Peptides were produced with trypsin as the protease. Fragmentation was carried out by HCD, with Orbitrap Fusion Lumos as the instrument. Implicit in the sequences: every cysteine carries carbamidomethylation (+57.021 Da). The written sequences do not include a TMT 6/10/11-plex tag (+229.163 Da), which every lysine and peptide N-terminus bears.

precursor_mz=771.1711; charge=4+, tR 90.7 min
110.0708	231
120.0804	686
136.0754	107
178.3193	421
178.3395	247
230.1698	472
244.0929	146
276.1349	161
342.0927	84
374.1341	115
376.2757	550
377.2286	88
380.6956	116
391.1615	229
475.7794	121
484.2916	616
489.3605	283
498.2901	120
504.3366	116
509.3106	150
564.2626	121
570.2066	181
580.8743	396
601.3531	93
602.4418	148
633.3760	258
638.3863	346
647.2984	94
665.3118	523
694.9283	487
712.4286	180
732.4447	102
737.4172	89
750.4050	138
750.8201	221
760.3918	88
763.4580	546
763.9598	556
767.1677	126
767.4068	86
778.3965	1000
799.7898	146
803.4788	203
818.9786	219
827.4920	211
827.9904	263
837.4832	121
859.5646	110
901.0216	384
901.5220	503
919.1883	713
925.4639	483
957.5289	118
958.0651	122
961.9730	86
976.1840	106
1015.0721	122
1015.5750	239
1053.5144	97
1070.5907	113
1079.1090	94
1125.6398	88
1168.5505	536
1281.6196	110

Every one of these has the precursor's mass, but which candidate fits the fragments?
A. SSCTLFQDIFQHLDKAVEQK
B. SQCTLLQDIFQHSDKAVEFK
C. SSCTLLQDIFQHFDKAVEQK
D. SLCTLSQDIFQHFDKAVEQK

A, namely SSCTLFQDIFQHLDKAVEQK. Counting the matched b and y ions gives 20 for A, 1 for B, 11 for C and 8 for D.

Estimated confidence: 99%
Labelled peaks: 778.40 b5 | 120.08 Imm-F | 763.96 y9++ M+1 | 376.28 y1 | 763.46 y9++ | 1168.55 b8 | 665.31 b4 | 901.52 y11++ M+1 | 694.93 y8++ | 925.46 b6 | 230.17 tag ion | 580.87 y6++ | 901.02 y11++ | 638.39 y7++ | 827.99 y10++ M+1 | 633.38 y3 | 1015.58 y13++ M+1 | 110.07 Imm-H | 391.16 internal-FQD | 818.98 y10-NH3++ | 827.49 y10++ | 803.48 y5 | 276.13 internal-FQ | 509.31 y9+++ | 244.09 internal-QD | 750.41 a5 | 1015.07 y13++ | 564.26 b3 | 504.34 y2 | 1070.59 y14-NH3++ | 732.44 y4 | 1053.51 b7 | 1079.11 y14++ | 647.30 b4-H2O